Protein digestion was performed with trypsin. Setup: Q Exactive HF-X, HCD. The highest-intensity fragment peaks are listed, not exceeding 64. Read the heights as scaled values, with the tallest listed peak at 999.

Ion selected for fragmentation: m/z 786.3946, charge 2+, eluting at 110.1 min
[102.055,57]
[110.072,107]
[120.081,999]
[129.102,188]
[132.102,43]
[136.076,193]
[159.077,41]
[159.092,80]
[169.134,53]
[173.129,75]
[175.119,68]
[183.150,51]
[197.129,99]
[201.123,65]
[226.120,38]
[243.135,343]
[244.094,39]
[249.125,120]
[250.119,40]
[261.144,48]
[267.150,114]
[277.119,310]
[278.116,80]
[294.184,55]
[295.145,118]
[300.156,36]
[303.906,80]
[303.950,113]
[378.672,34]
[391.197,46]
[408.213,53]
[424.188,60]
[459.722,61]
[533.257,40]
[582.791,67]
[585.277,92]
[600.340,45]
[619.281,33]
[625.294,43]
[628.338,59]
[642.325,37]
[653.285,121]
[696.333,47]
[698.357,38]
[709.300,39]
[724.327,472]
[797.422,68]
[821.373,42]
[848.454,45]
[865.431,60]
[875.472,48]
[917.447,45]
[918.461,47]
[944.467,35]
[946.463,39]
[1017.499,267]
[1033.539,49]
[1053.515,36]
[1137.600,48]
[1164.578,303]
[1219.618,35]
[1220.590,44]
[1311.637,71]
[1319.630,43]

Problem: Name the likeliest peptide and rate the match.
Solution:
1. ASEDLHAPPVFFEL: high

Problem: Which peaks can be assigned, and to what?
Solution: imm. F at 120.081 | b7 at 724.327 | y2-18 at 243.135 | int. FE at 277.119 | b11 at 1164.578 | b10 at 1017.499 | b6 at 653.285 | int. FE-28 at 249.125 | int. FF at 295.145 | int. FF-28 at 267.150 | imm. H at 110.072 | int. PV at 197.129 | b12 at 1311.637 | b11(2+) at 582.791 | b9(2+) at 459.722 | int. FFE at 424.188 | imm. E at 102.055 | int. PPV at 294.184 | int. PV-28 at 169.134 | y3 at 408.213 | y2 at 261.144 | a7 at 696.333 | y7 at 848.454 | y1 at 132.102 | a6 at 625.294 | b8 at 821.373 | b2 at 159.077 | y12-18(2+) at 698.357

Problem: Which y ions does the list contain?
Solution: y1, y2, y3 and y7.

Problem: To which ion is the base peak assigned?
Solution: The ion at m/z 120.081 is imm. F, corresponding to the immonium ion of phenylalanine.

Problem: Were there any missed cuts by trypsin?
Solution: It has none.

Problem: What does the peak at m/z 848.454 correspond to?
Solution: m/z 848.454 represents y7, namely the last 7 residues (PPVFFEL), charge 1+.